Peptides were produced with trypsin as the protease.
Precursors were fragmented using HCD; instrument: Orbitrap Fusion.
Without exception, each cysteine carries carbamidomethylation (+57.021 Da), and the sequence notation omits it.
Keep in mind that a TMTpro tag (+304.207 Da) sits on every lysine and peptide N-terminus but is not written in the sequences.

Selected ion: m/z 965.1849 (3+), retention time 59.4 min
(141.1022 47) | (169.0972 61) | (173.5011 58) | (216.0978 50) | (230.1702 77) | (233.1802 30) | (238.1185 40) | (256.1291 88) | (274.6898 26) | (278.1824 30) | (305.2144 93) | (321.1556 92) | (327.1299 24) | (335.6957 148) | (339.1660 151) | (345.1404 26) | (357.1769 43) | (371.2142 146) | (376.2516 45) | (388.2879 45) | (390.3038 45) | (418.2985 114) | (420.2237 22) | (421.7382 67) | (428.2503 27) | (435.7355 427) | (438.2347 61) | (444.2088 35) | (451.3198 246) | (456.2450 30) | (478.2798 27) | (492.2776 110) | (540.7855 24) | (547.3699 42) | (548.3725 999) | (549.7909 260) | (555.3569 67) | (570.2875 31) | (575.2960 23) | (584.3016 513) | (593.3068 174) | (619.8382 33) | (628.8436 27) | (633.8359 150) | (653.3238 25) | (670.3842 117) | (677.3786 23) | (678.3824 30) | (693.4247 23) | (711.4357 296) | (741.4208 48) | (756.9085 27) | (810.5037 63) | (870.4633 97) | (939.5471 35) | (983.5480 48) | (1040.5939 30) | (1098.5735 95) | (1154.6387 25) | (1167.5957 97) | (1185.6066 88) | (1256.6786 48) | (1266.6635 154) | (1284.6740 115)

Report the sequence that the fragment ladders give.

Precursor m/z 965.1849 at 3+ works out to 2892.533 Da neutral mass.

y ladder, read from the C-terminal end, beginning with water plus a proton (19.018):
y1 451.3198: +432.3020 = K(+304.21)
y2 548.3725: +97.0527 = P
y3 711.4357: +163.0632 = Y
y4 810.5037: +99.0680 = V
y5 939.5471: +129.0434 = E
y6 1040.5939: +101.0468 = T
y7 1154.6387: +114.0448 = N
From the last y ion to the intact peptide (MH+): 1738.90 = an unread stretch

b series, N-terminal end first, starting from the mass of a proton (1.007):
b1 418.2985: +417.2912 = L/I with the terminal +304.21
b2 555.3569: +137.0584 = H
b3 670.3842: +115.0273 = D
b4 741.4208: +71.0366 = A
b5 870.4633: +129.0425 = E
b6 983.5480: +113.0847 = L/I
b7 1098.5735: +115.0255 = D
b8 1185.6066: +87.0331 = S
b9 1284.6740: +99.0674 = V

Between the cleavages of b 1284.6740 and y 1154.6387, by the precursor mass: 455.23 = an unread stretch

Together the steps give LHDAELDSV[455.23]NTEVYPK, with each open stretch written as its mass. Mass does not tell L from I, so L stands for either.

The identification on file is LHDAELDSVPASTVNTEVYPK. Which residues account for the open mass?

455.23: PASTV, 455.238 by calculation
The peptide's calculated mass is 2892.537 Da.

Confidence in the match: secure, 99%
Matched peaks:
int PA-CO: 141.1022
int PA: 169.0972
int NT: 216.0978
int PAS-H2O: 238.1185
int PAS: 256.1291
y2 2+: 274.6898
b2 2+: 278.1824
tag ion: 305.2144
int NTE-H2O: 327.1299
b3 2+: 335.6957
int NTE: 345.1404
int PAST: 357.1769
b4 2+: 371.2142
a1: 390.3038
b1: 418.2985
b5 2+: 435.7355
int VNTE: 444.2088
y1: 451.3198
int PASTV: 456.2450
b6 2+: 492.2776
b7-H2O 2+: 540.7855
y2: 548.3725
b7 2+: 549.7909
b2: 555.3569
int PASTVN: 570.2875
b8-H2O 2+: 584.3016
b8 2+: 593.3068
b9-H2O 2+: 633.8359
b3: 670.3842
y3-H2O: 693.4247
y3: 711.4357
b4: 741.4208
y11 2+: 756.9085
y4: 810.5037
b5: 870.4633
y5: 939.5471
b6: 983.5480
y6: 1040.5939
b7: 1098.5735
y7: 1154.6387
b8-H2O: 1167.5957
b8: 1185.6066
a9: 1256.6786
b9-H2O: 1266.6635
b9: 1284.6740